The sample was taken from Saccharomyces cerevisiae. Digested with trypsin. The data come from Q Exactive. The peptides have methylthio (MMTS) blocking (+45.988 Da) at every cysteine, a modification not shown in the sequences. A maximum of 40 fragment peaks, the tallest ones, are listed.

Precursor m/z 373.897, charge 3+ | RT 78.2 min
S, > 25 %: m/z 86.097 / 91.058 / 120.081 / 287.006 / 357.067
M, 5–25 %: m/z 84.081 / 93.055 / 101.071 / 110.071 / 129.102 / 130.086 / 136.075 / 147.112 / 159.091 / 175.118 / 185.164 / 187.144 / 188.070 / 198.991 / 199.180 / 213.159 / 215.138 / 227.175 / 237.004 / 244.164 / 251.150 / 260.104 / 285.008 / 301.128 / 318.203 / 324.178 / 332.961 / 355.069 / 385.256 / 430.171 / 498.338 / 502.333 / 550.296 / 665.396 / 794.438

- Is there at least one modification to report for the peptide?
  None to report.

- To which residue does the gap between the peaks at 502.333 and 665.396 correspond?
  Delta = 163.063; match: tyrosine (Y) (residue mass 163.063).

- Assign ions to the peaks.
  84.08: K-NH3 immonium; 86.10: L/I immonium; 129.10: y1-H2O; 130.09: y1-NH3; 136.08: Y immonium; 147.11: y1; 185.16: a2; 213.16: b2; 502.33: y4; 665.40: y5; 794.44: y6

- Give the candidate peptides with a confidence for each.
  IVLEYLNKK
Probability correct: 0.99